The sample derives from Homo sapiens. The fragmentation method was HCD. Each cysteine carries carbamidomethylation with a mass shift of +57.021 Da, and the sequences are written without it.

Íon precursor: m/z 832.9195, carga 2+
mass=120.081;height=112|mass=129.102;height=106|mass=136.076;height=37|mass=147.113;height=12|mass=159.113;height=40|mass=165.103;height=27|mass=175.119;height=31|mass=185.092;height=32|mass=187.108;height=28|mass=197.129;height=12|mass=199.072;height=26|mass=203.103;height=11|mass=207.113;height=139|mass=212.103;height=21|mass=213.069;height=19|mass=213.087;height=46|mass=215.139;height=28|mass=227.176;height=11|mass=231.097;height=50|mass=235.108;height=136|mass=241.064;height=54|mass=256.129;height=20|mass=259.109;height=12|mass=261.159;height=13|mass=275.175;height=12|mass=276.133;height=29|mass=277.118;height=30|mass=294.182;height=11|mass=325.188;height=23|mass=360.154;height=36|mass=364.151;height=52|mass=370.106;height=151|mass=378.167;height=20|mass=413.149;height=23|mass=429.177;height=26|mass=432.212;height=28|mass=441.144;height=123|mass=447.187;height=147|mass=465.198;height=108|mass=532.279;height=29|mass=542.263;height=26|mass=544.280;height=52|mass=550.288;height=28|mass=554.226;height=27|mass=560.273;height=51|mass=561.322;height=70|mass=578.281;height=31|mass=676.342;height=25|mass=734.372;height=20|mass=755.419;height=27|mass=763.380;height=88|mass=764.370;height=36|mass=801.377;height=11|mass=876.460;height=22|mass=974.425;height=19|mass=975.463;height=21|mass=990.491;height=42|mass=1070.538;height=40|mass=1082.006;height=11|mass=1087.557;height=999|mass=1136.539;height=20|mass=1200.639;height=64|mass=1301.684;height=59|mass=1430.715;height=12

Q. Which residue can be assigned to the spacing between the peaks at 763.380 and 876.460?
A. Here the gap is 113.080, a match for leucine or isoleucine (L/I) with its residue mass of 113.084.

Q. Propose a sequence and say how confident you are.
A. SFETLPNISDLCLR, probability 99%

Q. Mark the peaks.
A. 175.119 is y1 | 561.322 is y4 | 676.342 is y5 | 763.380 is y6 | 876.460 is y7 | 990.491 is y8 | 1087.557 is y9 | 544.280 is y9^2 | 1200.639 is y10 | 1301.684 is y11 | 1430.715 is y12 | 235.108 is b2 | 364.151 is b3 | 465.198 is b4 | 578.281 is b5 | 1070.538 is y9-NH3 | 447.187 is b4-H2O | 560.273 is b5-H2O | 207.113 is a2 | 550.288 is a5 | 197.129 is int. TL-H2O | 203.103 is int. ET-CO | 212.103 is int. PN | 213.087 is int. ET-H2O | 215.139 is int. TL | 231.097 is int. ET | 259.109 is int. FE-H2O | 277.118 is int. FE | 325.188 is int. LPN | 360.154 is int. FET-H2O | 378.167 is int. FET | 120.081 is imm(F)

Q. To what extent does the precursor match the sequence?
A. Expected m/z 832.9193; deviation +0.3 ppm.

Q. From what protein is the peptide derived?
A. Mitochondrial fission regulator 1-like (MTFR1L, Q9H019), residues 41 to 54.

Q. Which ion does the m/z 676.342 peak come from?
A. Identity of m/z 676.342: y5 - the last 5 residues (DLCLR), charge 1+.